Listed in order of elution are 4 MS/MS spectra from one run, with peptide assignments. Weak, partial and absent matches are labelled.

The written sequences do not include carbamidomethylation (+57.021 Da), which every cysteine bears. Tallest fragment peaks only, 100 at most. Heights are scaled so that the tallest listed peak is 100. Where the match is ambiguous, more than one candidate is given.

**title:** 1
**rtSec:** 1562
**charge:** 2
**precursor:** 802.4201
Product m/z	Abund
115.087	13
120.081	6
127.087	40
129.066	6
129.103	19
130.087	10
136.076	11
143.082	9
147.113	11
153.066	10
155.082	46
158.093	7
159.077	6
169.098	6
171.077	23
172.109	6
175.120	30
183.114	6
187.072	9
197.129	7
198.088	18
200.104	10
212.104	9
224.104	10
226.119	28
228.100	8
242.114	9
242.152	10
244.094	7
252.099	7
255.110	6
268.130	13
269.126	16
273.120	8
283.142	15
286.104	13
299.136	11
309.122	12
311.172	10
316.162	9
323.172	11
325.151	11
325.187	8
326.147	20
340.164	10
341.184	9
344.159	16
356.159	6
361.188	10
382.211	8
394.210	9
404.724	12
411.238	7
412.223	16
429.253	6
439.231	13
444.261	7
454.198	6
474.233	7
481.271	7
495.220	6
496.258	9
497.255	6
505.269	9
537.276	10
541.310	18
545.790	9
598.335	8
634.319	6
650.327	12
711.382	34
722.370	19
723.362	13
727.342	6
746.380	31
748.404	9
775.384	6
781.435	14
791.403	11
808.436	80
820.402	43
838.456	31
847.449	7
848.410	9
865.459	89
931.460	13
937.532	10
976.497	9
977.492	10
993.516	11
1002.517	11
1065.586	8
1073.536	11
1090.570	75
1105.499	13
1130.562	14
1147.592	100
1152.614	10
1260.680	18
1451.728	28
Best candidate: GSAGALGPQGPP[Oxidation]GPP[Oxidation]GVR
Match confidence: moderate, 70%
Neutral mass: 1602.826 Da
Peaks accounted for: 127.09 (internal GP-CO), 129.07 (internal AG), 143.08 (internal P[Oxidation]G-CO), 155.08 (internal GP), 158.09 (y1-NH3), 159.08 (internal SA), 171.08 (internal P[Oxidation]G), 175.12 (y1), 198.09 (b3-H2O), 200.10 (internal AGA), 226.12 (internal PQ), 242.15 (internal GAL), 255.11 (b4-H2O), 268.13 (internal GPP[Oxidation]), 273.12 (b4), 283.14 (internal GPQ), 316.16 (a5), 325.15 (internal GPP[Oxidation]G), 326.15 (b5-H2O), 340.16 (internal GPQG), 344.16 (b5), 439.23 (b6-H2O), 444.26 (y4), 496.26 (b7-H2O), 537.28 (y11-NH3^2), 541.31 (y5), 545.79 (y11^2), 598.34 (y6), 711.38 (y7), 791.40 (y8-NH3), 808.44 (y8), 865.46 (y9), 976.50 (y10-NH3), 993.52 (y10), 1073.54 (y11-NH3), 1090.57 (y11), 1130.56 (y12-NH3), 1147.59 (y12), 1260.68 (y13)

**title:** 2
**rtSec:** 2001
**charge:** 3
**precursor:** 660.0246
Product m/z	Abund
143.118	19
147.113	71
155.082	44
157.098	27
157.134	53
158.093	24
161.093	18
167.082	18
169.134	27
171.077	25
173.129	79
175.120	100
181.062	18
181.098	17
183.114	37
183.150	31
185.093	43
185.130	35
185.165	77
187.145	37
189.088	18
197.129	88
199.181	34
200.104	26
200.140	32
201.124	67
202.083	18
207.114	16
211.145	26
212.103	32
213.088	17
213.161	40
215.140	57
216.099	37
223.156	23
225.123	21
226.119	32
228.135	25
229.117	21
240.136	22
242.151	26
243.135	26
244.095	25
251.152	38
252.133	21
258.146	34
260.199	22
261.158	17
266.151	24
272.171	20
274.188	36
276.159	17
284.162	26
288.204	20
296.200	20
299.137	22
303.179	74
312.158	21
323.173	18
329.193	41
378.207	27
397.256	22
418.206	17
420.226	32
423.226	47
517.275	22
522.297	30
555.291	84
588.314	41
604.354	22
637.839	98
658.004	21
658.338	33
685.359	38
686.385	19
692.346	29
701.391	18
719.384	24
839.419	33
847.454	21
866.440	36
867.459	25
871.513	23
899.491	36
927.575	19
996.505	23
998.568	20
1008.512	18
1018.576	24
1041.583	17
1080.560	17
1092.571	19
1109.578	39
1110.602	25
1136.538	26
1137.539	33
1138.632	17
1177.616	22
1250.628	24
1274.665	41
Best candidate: SPVPPGPAPPLQFHPEGPR isolated at M+1
Match confidence: very high, 99%
Modifications: none
Neutral mass: 1977.052 Da (M+1 peak)
Peaks accounted for: 157.10 (a2), 158.09 (y1-NH3), 167.08 (b2-H2O), 175.12 (y1), 185.09 (b2), 226.12 (internal GPA), 252.13 (internal PPG), 266.15 (b3-H2O), 272.17 (y2), 284.16 (b3), 323.17 (internal PGPA), 329.19 (y3), 420.23 (internal PPGPA), 517.28 (b6-H2O), 555.29 (y5), 637.84 (y11^2), 692.35 (y6), 839.42 (y7), 847.45 (y16^2), 1080.56 (y9), 1138.63 (b12), 1177.62 (y10), 1274.67 (y11)

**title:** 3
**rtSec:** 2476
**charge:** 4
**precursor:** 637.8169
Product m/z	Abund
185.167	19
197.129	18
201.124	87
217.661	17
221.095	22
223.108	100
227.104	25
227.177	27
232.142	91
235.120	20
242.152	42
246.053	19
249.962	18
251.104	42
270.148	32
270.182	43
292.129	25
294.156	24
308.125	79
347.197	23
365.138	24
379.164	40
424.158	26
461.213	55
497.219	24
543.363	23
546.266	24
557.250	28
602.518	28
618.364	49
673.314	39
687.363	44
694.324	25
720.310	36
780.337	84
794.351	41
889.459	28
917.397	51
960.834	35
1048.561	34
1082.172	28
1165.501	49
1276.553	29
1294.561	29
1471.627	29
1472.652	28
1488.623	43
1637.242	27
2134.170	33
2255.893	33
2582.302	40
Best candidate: SLSYGAIGVIVGHEFTHGFDNN[Deamidated]GR
Match confidence: high, 85%
Modifications: deamidation on N22
Neutral mass: 2547.238 Da
Peaks accounted for: 201.12 (b2), 232.14 (y2), 242.15 (internal GAI), 270.15 (b3-H2O), 270.18 (internal IGV), 292.13 (internal YGA), 294.16 (internal VGH), 308.13 (internal SYG), 379.16 (internal SYGA), 461.21 (y4), 780.34 (y7), 794.35 (y14^2), 917.40 (y8), 1165.50 (y10), 1276.55 (y11-H2O), 1294.56 (y11), 1471.63 (y13-NH3), 1488.62 (y13)

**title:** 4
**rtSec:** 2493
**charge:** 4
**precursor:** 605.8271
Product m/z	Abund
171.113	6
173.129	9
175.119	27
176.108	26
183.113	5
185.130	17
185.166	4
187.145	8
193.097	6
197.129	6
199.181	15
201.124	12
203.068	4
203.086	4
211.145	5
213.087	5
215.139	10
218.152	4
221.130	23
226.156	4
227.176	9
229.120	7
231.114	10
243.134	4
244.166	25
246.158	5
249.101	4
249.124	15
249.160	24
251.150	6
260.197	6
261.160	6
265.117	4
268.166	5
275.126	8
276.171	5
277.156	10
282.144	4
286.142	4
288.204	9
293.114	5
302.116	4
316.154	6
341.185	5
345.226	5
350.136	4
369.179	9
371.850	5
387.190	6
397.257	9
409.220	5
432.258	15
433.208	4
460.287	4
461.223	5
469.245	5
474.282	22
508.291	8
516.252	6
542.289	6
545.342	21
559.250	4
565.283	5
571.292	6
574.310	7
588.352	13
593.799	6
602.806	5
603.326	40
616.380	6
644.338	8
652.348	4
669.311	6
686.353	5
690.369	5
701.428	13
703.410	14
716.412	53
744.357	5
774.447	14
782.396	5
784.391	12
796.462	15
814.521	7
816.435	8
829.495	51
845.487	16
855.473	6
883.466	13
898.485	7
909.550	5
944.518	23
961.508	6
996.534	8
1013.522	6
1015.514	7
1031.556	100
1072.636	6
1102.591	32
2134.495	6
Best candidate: HHSVLELTETGVEAAAASAISVAR isolated at M+1
Match confidence: very high, 99%
Modifications: none
Neutral mass: 2419.279 Da (M+1 peak)
Peaks accounted for: 175.12 (y1), 231.11 (b4^2), 246.16 (y2), 275.13 (b2), 345.23 (y3), 432.26 (y4), 461.22 (b4), 545.34 (y5), 565.28 (b10-H2O^2), 574.31 (b5), 593.80 (b11-H2O^2), 602.81 (b11^2), 616.38 (y6), 703.41 (y7), 774.45 (y8), 816.44 (b7), 845.49 (y9)

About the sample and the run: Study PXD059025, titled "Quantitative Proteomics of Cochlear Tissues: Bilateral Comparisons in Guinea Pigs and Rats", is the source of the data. Species in the dataset: Rattus norvegicus and Cavia porcellus. Conditions of this sample: run type: fraction series; material: cochlea (whole tissue); health: healthy; extract: SDS-PAGE in-gel trypsin digest; fraction: gel slice 3. Peptides were produced with trypsin as the protease. How were the spectra acquired? On Q Exactive, using HCD.